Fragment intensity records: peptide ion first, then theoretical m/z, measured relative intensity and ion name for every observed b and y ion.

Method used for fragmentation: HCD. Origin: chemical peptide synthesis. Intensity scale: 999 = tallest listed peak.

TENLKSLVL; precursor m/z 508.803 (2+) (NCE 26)
132.102	989	y1
231.098	819	b2
231.170	320	y2
337.179	10	b6 2+
345.140	230	b3
393.721	120	b7 2+
443.256	130	b8 2+
458.225	210	b4
559.381	260	y5
586.320	70	b5
672.465	150	y6
673.352	130	b6
786.436	829	b7
885.504	999	b8
915.551	40	y8

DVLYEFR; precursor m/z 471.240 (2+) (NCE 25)
175.119	20	y1
215.103	500	b2
322.187	120	y2
328.187	90	b3
364.192	140	y5 2+
451.230	220	y3
614.293	699	y4
727.377	999	y5

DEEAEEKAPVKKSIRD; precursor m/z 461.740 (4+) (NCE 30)
134.045	307	y1
245.077	415	b2
290.146	15	y2
309.682	169	y5 2+
314.863	77	y8 3+
338.542	46	y9 3+
373.730	154	y6 2+
374.119	61	b3
381.240	31	y10 3+
403.230	61	y3
423.264	61	y7 2+
424.254	169	y11 3+
467.268	92	y12 3+
471.790	538	y8 2+
490.262	522	y4
490.947	999	y13 3+
507.309	353	y9 2+
533.962	799	y14 3+
570.972	338	b15 3+
576.976	108	y15 3+
618.357	353	y5
635.878	230	y11 2+
700.399	169	y12 2+
735.917	77	y13 2+
746.452	108	y6
845.520	15	y7
942.573	46	y8

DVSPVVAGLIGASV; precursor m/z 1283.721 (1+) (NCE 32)
205.118	150	y2
215.103	60	b2
276.155	30	y3
302.135	260	b3
333.177	90	y4
399.187	360	b4
446.261	160	y5
498.256	759	b5
597.324	519	b6
616.366	40	y7
668.361	370	b7
687.404	30	y8
725.383	999	b8
786.472	30	y9
838.467	619	b9
951.551	80	b10
982.593	50	y11
1008.572	70	b11
1079.609	30	b12

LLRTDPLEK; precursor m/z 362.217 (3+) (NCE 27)
147.113	80	y1
227.175	10	b2
243.650	80	y4 2+
276.155	90	y2
300.179	50	b5 2+
348.706	10	b6 2+
389.239	60	y3
429.738	120	y7 2+
484.324	10	b4
486.280	999	y8 2+
599.351	130	b5
696.404	90	b6

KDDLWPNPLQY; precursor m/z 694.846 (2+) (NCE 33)
182.081	150	y1
244.129	80	b2
310.140	210	y2
359.156	70	b3
378.190	40	b6 2+
423.224	30	y3
435.211	110	b7 2+
472.240	110	b4
483.738	50	b8 2+
520.277	210	y4
634.320	20	y5
658.320	509	b5
731.372	130	y6
755.372	50	b6
869.415	999	b7
917.452	50	y7
966.468	30	b8
1079.552	230	b9
1207.611	30	b10

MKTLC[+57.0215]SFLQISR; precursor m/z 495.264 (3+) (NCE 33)
175.119	150	y1
188.121	10	y3 2+
252.150	20	y4 2+
260.143	50	b2
262.151	240	y2
308.692	30	y5 2+
361.190	20	b3
375.235	559	y3
434.706	10	b7 2+
474.274	40	b4
503.294	999	y4
616.378	579	y5
634.305	60	b5
676.871	30	y11 2+
721.337	80	b6
763.446	90	y6
850.478	70	y7
868.406	150	b7
981.490	30	b8
1010.509	30	y8

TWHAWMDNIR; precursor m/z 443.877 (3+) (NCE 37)
175.119	639	y1
288.134	50	b2
288.203	310	y2
341.658	30	b5 2+
402.246	899	y3
407.179	130	b6 2+
425.193	629	b3
496.230	270	b4
517.273	999	y4
521.748	50	y8 2+
648.313	500	y5
682.310	50	b5
834.393	200	y6
905.430	310	y7
1042.489	10	y8

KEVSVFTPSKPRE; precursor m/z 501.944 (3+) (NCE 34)
148.060	270	y1
258.145	70	b2
265.158	20	y4 2+
304.162	20	y2
308.674	30	y5 2+
357.201	999	y6 2+
396.219	40	b7 2+
401.214	340	y3
407.725	170	y7 2+
444.245	50	b4
481.259	60	y8 2+
529.309	110	y4
530.793	30	y9 2+
543.314	340	b5
574.309	110	y10 2+
616.341	280	y5
623.843	90	y11 2+
688.364	80	y12 2+
690.382	170	b6
713.394	929	y6
791.430	40	b7
814.442	130	y7
961.510	100	y8
1060.579	10	y9
1147.611	20	y10